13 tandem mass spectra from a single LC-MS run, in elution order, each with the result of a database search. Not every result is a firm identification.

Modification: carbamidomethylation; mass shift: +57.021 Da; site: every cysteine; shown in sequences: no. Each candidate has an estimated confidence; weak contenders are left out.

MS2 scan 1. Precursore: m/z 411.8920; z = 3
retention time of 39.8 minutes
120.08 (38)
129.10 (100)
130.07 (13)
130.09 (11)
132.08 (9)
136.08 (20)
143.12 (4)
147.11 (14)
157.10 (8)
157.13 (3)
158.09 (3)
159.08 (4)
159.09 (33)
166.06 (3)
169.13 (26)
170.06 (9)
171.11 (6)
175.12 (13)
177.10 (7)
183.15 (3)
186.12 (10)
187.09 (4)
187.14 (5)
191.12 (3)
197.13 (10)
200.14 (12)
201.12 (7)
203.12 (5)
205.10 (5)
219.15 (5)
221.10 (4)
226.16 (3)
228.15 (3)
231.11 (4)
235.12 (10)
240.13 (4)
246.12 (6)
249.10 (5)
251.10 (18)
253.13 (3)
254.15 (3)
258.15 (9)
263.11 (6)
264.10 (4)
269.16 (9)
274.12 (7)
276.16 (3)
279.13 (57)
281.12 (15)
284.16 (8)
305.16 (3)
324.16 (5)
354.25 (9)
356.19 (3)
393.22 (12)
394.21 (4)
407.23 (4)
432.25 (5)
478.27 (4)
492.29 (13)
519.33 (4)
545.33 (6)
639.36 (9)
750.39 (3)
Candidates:
1. TGKPVSWAKPY (low)
Peak labels:
imm Y 136.08
b(2) 159.08
imm W 159.09
b(3)-18 269.16
y(2) 279.13
int PVS 284.16
y(5)-17^2+ 324.16
y(3) 407.23
y(4) 478.27

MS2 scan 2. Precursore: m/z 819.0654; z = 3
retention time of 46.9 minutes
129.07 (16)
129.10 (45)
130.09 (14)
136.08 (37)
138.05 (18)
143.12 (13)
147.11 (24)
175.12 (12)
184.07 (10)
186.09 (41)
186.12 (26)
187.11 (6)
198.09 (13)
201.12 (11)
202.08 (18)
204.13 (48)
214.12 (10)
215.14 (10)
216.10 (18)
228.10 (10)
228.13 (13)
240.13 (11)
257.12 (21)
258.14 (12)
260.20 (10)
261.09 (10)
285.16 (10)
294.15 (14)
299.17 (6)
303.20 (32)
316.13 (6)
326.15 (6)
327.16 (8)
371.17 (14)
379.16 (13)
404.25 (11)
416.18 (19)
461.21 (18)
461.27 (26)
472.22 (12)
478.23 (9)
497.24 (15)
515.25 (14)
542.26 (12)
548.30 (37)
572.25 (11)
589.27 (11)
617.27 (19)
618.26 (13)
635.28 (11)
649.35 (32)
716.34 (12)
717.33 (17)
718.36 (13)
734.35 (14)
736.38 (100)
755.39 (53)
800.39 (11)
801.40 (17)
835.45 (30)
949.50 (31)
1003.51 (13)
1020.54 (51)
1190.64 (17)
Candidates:
1. AGQNTYVQSNNSGIANVSTSGTVGK as its M+1 isotope (fairly high)
Protein: Flagellar hook protein FlgE (flgE, F7IUZ4); Protein positions: 388-412
Peak labels:
b(2) 129.07
y(1)-18 129.10
y(1)-17 130.09
imm Y 136.08
y(1) 147.11
int SN-18 184.07
int GQ 186.09
y(2)-18 186.12
y(2)-17 187.11
int NT-18 198.09
int TV 201.12
int SN 202.08
y(2) 204.13
int NV 214.12
int NT 216.10
int VQ 228.13
int SGI-18 240.13
b(3) 257.12
int SGI 258.14
int ANV 285.16
int IAN 299.17
y(3) 303.20
int SNN 316.13
b(4) 371.17
int NTY 379.16
y(4) 404.25
y(5) 461.27
b(5) 472.22
int NTYV 478.23
y(6) 548.30
b(6)-18 617.27
b(6) 635.28
y(7) 649.35
b(7)-18 716.34
b(7) 734.35
y(8) 736.38
y(9) 835.45
y(10) 949.50
y(11)-17 1003.51
y(11) 1020.54
y(13) 1190.64

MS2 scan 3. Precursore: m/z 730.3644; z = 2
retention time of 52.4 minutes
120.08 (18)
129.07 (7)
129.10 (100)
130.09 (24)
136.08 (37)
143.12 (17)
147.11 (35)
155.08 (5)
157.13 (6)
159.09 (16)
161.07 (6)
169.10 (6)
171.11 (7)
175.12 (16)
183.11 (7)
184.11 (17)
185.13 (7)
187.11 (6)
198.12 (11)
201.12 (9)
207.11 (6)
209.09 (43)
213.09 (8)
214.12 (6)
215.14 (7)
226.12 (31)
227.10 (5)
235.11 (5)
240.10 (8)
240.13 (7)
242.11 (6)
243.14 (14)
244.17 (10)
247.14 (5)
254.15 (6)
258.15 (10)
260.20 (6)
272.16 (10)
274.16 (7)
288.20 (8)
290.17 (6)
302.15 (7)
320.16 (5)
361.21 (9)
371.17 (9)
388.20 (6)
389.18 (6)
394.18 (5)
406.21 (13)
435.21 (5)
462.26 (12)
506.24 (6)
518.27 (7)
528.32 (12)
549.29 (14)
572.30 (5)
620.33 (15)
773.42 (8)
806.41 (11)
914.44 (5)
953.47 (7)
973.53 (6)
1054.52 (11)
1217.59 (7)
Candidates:
1. NKYTFWASTAE(+14.02)K (fairly high)
Protein: Rubrerythrin (TDE_0434, Q73QK9); Protein positions: 25-36
Peak labels:
imm F 120.08
y(1)-18 129.10
y(1)-17 130.09
imm Y 136.08
y(1) 147.11
imm W 159.09
b(2)-17 226.12
b(2) 243.14
y(2)-18 272.16
y(2) 290.17
y(6)-17^2+ 302.15
y(3) 361.21
b(3)-18 388.20
b(3)-17 389.18
b(3) 406.21
int TFW 435.21
y(4) 462.26
int TFWA 506.24
y(5) 549.29
y(6) 620.33
y(7) 806.41
y(8) 953.47
y(9) 1054.52
y(10) 1217.59

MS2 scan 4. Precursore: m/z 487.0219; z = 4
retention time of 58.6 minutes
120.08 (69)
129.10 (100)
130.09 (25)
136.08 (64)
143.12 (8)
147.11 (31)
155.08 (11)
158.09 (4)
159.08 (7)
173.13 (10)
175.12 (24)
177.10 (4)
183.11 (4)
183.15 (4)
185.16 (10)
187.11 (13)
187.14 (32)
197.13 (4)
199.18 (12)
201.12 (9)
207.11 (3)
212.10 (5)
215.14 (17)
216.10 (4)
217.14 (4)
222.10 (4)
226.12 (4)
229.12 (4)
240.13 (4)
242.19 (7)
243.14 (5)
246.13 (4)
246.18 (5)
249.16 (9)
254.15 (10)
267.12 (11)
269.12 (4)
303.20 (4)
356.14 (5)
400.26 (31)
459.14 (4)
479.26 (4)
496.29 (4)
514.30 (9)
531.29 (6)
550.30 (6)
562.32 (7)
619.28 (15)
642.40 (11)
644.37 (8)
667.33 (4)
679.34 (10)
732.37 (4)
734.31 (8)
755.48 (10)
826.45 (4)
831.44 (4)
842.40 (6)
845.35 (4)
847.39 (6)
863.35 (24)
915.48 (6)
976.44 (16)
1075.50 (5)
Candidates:
1. IEDFREADLVIKNPGVK as its M+2 isotope (high)
Protein: UDP-N-acetylmuramoylalanine--D-glutamate ligase (murD, Q73QS3); Protein positions: 71-87
Peak labels:
imm F 120.08
y(1)-18 129.10
y(1)-17 130.09
y(1) 147.11
a(2) 215.14
b(2) 243.14
y(2) 246.18
int PGV 254.15
int NPG 269.12
y(3) 303.20
y(4) 400.26
y(5) 514.30
y(6) 642.40
y(7) 755.48
b(8) 976.44

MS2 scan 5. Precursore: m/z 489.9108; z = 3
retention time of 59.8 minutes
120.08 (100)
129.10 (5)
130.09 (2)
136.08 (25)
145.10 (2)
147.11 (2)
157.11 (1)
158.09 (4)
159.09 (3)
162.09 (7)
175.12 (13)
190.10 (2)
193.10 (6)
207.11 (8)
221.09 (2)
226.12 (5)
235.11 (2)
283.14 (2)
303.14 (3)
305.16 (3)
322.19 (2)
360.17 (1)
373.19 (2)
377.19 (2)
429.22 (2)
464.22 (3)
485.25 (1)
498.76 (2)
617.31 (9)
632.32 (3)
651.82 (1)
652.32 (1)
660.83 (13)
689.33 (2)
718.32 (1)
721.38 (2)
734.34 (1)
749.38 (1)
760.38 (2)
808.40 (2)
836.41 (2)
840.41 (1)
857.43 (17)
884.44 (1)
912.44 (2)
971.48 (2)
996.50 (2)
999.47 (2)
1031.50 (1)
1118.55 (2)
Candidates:
1. FSGYRPQFYFR (high)
Protein: Elongation factor Tu (tuf, Q73PN3); Protein positions: 325-335; Cleavage: one end was not made by the enzyme
Peak labels:
imm F 120.08
imm Y 136.08
y(1)-18 157.11
y(1)-17 158.09
y(1) 175.12
int GY-28 193.10
a(2) 207.11
int GY 221.09
int PQ 226.12
b(2) 235.11
y(2)-17 305.16
y(2) 322.19
int PQF 373.19
int GYR 377.19
y(6)^2+ 429.22
int SGYR 464.22
y(3) 485.25
y(7)-17^2+ 498.76
y(9)^2+ 617.31
y(4) 632.32
y(10)-18^2+ 651.82
y(10)^2+ 660.83
y(5) 760.38
b(7) 836.41
y(6)-17 840.41
y(6) 857.43
y(7)-17 996.50

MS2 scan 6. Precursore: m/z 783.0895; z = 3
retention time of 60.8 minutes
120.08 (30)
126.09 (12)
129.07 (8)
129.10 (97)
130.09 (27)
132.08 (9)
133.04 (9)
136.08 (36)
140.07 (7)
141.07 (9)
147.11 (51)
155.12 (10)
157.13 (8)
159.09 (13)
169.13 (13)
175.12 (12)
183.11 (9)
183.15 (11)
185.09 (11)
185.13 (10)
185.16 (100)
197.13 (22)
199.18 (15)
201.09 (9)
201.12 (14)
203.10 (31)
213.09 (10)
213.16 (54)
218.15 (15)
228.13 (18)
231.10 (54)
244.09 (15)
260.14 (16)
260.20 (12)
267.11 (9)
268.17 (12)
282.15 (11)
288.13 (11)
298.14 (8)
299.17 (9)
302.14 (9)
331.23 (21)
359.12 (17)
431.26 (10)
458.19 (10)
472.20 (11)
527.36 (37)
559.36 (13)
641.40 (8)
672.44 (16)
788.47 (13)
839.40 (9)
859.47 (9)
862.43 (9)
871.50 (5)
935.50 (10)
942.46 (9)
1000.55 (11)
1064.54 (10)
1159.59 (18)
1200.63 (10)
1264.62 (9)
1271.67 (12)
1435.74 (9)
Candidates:
1. VILNEDVKYLGEEGDIKNVAK as its M+1 isotope (fairly high)
Protein: Large ribosomal subunit protein bL9 (rplI, Q73M35); Protein positions: 3-23
Peak labels:
y(1)-18 129.10
y(1)-17 130.09
imm Y 136.08
y(1) 147.11
a(2) 185.16
y(2)-17 201.12
b(2) 213.16
y(2) 218.15
int NED 359.12
y(4) 431.26
int NEDV 458.19
int LNED 472.20
y(5) 559.36
y(6) 672.44
y(11) 1159.59
y(13) 1435.74

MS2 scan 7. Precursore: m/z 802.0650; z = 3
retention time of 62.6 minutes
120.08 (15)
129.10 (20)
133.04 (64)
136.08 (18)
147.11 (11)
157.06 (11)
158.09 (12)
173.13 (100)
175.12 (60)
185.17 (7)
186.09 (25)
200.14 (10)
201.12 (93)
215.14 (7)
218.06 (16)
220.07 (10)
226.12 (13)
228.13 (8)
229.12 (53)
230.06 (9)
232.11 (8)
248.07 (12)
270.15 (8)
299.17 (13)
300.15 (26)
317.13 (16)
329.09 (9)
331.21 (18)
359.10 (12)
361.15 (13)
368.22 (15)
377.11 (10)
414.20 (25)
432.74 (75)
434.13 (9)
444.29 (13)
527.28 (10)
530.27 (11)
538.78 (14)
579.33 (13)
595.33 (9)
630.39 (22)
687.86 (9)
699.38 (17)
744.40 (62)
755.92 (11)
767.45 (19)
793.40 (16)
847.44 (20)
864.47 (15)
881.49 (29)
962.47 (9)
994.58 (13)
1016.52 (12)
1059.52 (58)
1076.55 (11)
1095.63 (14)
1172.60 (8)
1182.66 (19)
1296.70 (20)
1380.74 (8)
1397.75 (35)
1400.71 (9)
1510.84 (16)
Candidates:
1. SICSEGCVITNSTINHSVIGVR as its M+1 isotope (high)
Protein: Glucose-1-phosphate adenylyltransferase (glgC, Q73L30); Protein positions: 306-327
Peak labels:
imm C(cam) 133.04
y(1)-17 158.09
a(2) 173.13
y(1) 175.12
int IN-28 200.14
b(2) 201.12
int IT 215.14
int GC 218.06
int CS-28 220.07
int IN 228.13
int CS-18 230.06
int CS 248.07
int GCV 317.13
y(3) 331.21
int CSE-18 359.10
b(3) 361.15
int CSE 377.11
y(8)-17^2+ 432.74
int CSEG 434.13
y(4) 444.29
y(6) 630.39
y(13)^2+ 699.38
y(14)^2+ 755.92
y(7) 767.45
y(8)-17 864.47
y(8) 881.49
y(9) 994.58
y(10) 1095.63
y(11) 1182.66
y(12) 1296.70
y(13) 1397.75
y(14) 1510.84

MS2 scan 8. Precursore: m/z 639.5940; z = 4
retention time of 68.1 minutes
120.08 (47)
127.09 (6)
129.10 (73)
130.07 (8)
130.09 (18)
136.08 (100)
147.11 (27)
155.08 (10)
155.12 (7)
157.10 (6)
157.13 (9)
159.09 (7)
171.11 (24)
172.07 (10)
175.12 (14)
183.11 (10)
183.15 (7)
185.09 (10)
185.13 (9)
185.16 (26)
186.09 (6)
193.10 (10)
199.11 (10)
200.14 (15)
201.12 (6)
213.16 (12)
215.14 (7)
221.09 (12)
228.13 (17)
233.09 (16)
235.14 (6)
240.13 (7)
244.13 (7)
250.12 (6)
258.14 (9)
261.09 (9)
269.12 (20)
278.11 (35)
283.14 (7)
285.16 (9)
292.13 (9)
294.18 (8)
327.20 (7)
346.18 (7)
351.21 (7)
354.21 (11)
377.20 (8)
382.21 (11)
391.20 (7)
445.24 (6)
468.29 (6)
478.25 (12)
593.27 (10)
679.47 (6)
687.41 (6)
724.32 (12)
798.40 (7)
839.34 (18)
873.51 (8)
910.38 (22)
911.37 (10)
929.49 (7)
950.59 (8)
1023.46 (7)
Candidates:
1. TPGNIVAIRPLKDGVIADMDTTEK as its M+1 isotope (fairly high)
Protein: Cell shape-determining protein MreB (mreB, Q73N07); Protein positions: 60-83
Peak labels:
y(1)-18 129.10
y(1)-17 130.09
y(1) 147.11
a(2) 171.11
b(2) 199.11
a(3) 228.13
y(2)-18 258.14
int PGN 269.12
int GNI 285.16
int NIV 327.20
y(3) 377.20
int PGNI 382.21
y(4) 478.25
y(5) 593.27
y(6) 724.32
y(7) 839.34
y(8) 910.38
y(9) 1023.46

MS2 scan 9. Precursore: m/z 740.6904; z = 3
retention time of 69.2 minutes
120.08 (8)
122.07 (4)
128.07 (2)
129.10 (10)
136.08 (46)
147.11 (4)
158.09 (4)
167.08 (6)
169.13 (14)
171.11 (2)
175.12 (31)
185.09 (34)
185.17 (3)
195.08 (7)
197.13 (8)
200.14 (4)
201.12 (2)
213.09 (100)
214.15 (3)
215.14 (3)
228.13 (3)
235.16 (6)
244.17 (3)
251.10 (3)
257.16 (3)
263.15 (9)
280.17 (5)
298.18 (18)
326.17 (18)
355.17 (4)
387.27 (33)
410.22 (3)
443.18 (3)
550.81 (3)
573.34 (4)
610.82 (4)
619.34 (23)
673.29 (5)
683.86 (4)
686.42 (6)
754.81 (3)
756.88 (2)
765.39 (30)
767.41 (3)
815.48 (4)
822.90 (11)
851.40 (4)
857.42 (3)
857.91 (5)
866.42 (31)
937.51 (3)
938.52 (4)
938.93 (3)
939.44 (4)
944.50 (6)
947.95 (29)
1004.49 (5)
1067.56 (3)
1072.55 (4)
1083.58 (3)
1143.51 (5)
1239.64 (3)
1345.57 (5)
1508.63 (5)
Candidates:
1. (+26.02)-EGLYSDYEHREELADLVR (fairly high)
Protein: Chaperone protein HtpG (htpG, P61188); Protein positions: 396-413
Peak labels:
a(1) 128.07
imm Y 136.08
y(1)-17 158.09
int GL 171.11
y(1) 175.12
a(2) 185.09
b(2)-18 195.08
b(2) 213.09
int YS 251.10
y(2)-17 257.16
a(3) 298.18
b(3) 326.17
y(3) 387.27
y(9)^2+ 550.81
y(5) 573.34
y(10)-17^2+ 610.82
y(10)^2+ 619.34
b(6)-18 673.29
y(11)^2+ 683.86
y(6) 686.42
y(12)-17^2+ 756.88
y(12)^2+ 765.39
y(13)^2+ 822.90
y(14)-18^2+ 857.42
y(14)-17^2+ 857.91
y(14)^2+ 866.42
y(15)-17^2+ 939.44
y(8) 944.50
y(15)^2+ 947.95
y(16)^2+ 1004.49
y(9)-17 1083.58

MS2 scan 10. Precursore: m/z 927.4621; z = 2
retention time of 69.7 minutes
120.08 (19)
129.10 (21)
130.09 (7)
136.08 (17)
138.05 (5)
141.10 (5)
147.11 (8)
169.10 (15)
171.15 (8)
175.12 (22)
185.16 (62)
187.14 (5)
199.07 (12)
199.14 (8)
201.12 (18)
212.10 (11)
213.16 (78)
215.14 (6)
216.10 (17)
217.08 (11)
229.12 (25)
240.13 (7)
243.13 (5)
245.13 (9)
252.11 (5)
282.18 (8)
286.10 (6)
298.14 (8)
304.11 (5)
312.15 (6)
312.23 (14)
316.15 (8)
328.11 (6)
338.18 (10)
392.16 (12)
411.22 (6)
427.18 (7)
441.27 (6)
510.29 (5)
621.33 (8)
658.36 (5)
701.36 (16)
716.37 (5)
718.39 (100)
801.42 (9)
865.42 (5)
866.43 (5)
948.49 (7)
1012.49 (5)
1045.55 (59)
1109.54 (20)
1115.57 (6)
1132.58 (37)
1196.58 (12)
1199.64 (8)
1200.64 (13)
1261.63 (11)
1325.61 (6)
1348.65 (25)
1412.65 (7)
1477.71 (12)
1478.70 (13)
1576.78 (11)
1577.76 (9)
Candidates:
1. IVVESESPFM(+15.99)PPSVYR as its M+1 isotope (high)
Protein: Hydrolase, TatD family (TDE_2730, Q73J46); Protein positions: 199-214
Peak labels:
imm F 120.08
imm Y 136.08
int VV-28 171.15
y(1) 175.12
a(2) 185.16
int ES-18 199.07
int VV 199.14
int VE-28 201.12
b(2) 213.16
int ES 217.08
int VE 229.12
int PF 245.13
int SES-18 286.10
int VES-18 298.14
int SES 304.11
b(3) 312.23
int VES 316.15
y(2) 338.18
int PFM(+15.99) 392.16
b(4) 441.27
b(5)-18 510.29
y(5) 621.33
y(6)-17 701.36
y(6) 718.39
y(7)-64 801.42
y(7) 865.42
y(7) iso1 866.43
y(8)-64 948.49
y(8) 1012.49
y(9)-64 1045.55
y(9) 1109.54
y(10)-64 1132.58
y(10) 1196.58
y(11)-64 1261.63
y(11) 1325.61
y(12)-64 1348.65
y(12) 1412.65

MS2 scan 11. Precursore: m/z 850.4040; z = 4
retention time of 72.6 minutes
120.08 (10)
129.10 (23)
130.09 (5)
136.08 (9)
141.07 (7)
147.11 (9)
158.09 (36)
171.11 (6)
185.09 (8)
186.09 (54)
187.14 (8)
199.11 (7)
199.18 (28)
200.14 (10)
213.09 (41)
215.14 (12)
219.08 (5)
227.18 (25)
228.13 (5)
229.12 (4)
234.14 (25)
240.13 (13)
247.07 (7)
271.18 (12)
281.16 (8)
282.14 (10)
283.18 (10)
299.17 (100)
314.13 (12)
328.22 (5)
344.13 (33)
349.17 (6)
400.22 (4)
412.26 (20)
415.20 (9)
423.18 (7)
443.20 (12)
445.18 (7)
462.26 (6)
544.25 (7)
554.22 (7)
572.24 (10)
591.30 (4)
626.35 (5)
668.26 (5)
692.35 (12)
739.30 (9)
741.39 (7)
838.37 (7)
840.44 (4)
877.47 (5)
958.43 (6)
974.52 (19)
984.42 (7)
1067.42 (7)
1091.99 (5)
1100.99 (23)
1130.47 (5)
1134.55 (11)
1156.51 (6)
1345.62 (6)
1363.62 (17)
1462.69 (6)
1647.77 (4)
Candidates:
1. NAIIITPDMVEPGMHMNAVGGDCPGKTELDSK as its M+1 isotope (high)
Protein: Ornithine cyclodeaminase (arcB, Q73J22); Protein positions: 209-240
Peak labels:
y(1)-18 129.10
y(1)-17 130.09
y(1) 147.11
a(2) 158.09
int AV 171.11
int PD-28 185.09
b(2) 186.09
int IT-28 187.14
int TP 199.11
int II-28 199.18
int PD 213.09
int IT 215.14
int DM-28 219.08
int II 227.18
int AVG 228.13
int VE 229.12
y(2) 234.14
int DM 247.07
a(3) 271.18
b(3)-18 281.16
b(3)-17 282.14
int PGK 283.18
b(3) 299.17
int TPD 314.13
int IIT 328.22
int PDM 344.13
y(3) 349.17
b(4) 412.26
int PGMH 423.18
int PDMV 443.20
int TPDM 445.18
y(4) 462.26
int PGMHM 554.22
int PDMVE 572.24
y(5) 591.30
int PGKTEL 626.35
int PGMHMN 668.26
y(6) 692.35
y(8) 877.47
y(18)^2+ 958.43
y(9) 974.52
y(21)-18^2+ 1091.99
y(21)^2+ 1100.99
y(10) 1134.55
y(22)-18^2+ 1156.51
y(13) 1363.62
y(14) 1462.69
y(16) 1647.77

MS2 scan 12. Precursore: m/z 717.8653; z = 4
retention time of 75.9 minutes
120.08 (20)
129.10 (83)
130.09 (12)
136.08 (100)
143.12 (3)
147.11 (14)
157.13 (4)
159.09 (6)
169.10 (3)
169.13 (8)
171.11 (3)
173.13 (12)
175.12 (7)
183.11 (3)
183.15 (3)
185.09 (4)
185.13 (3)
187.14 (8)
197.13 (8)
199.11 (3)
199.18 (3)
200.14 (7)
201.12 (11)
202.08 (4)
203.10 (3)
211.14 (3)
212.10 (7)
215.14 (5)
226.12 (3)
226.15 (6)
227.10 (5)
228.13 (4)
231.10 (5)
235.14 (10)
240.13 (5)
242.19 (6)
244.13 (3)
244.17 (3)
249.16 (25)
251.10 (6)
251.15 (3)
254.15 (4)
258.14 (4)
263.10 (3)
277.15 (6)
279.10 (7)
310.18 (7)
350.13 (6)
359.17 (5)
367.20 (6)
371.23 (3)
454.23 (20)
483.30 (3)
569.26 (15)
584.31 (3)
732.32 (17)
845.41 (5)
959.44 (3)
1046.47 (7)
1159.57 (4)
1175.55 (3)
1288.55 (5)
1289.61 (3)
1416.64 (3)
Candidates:
1. YLKPVGTTEADYIKEISNLYDSGYK as its M+1 isotope (fairly high)
Protein: Membrane lipoprotein TmpC, putative (TDE_1950, Q73LB5); Protein positions: 67-91
Peak labels:
y(1)-18 129.10
y(1)-17 130.09
imm Y 136.08
y(1) 147.11
int PV-28 169.13
int IS-28 173.13
int IS-18 183.11
int TT-18 185.09
int PV 197.13
int NL-28 200.14
int IS 201.12
int SN 202.08
int TT 203.10
int KP 226.15
int NL 228.13
int TE 231.10
int KE-18 240.13
int LK 242.19
a(2) 249.16
int DY-28 251.10
int PVG 254.15
int KE 258.14
b(2) 277.15
int DY 279.10
y(2) 310.18
int ADY 350.13
y(3) 367.20
int IKE 371.23
y(4) 454.23
y(5) 569.26
y(6) 732.32
y(7) 845.41
y(8) 959.44
y(9) 1046.47
y(10) 1159.57

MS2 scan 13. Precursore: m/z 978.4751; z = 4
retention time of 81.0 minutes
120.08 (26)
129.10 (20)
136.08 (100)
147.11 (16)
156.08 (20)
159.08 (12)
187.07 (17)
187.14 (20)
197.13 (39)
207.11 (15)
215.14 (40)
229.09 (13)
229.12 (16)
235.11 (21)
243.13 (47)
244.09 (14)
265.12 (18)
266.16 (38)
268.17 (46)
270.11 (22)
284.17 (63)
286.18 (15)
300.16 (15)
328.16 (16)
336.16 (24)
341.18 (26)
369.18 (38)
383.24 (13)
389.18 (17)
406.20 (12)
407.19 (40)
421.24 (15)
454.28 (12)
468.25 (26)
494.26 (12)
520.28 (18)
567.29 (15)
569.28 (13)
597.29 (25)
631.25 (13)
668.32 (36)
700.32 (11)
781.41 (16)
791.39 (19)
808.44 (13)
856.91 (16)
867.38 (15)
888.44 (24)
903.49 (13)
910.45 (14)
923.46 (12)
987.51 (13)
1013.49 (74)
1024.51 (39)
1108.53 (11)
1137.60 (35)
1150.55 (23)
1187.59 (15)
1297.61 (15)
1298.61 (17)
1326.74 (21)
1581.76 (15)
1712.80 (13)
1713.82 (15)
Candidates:
1. ITAYAPDGVVEAIEYTGEGFIMGVQFHPEMMAAVHK as its M+2 isotope (fairly high)
Protein: gamma-glutamyl-gamma-aminobutyrate hydrolase (TDE_0444, Q73QJ9); Protein positions: 193-228
Peak labels:
imm F 120.08
y(1)-18 129.10
imm Y 136.08
y(1) 147.11
int TG 159.08
int GE 187.07
a(2) 187.14
b(2)-18 197.13
int AY-28 207.11
b(2) 215.14
int VE 229.12
int AY 235.11
int IE 243.13
int GEG 244.09
int YT 265.12
y(2)-18 266.16
b(3)-18 268.17
int PDG 270.11
y(2) 284.17
b(3) 286.18
int VEA 300.16
int TAY 336.16
int PDGV 369.18
y(3) 383.24
int IEY 406.20
int TAYA 407.19
y(4) 454.28
int PDGVV 468.25
b(5) 520.28
int PDGVVE 597.29
int PEMMAA 631.25
y(14)^2+ 791.39
y(15)^2+ 856.91
b(9) 888.44
b(10) 987.51
y(9) 1013.49
y(20)^2+ 1108.53
y(10) 1150.55
b(12) 1187.59
y(11) 1297.61
y(11) iso1 1298.61
y(14) 1581.76
y(15) 1712.80
y(15) iso1 1713.82

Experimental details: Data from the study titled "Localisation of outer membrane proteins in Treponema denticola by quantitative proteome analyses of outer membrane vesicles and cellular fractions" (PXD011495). Species of origin: Treponema denticola ATCC 35405. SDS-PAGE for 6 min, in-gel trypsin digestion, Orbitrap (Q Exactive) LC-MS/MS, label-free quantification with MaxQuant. Experimental condition: strain: ATCC 35405. The digesting enzyme was trypsin. Instrument used: Q Exactive.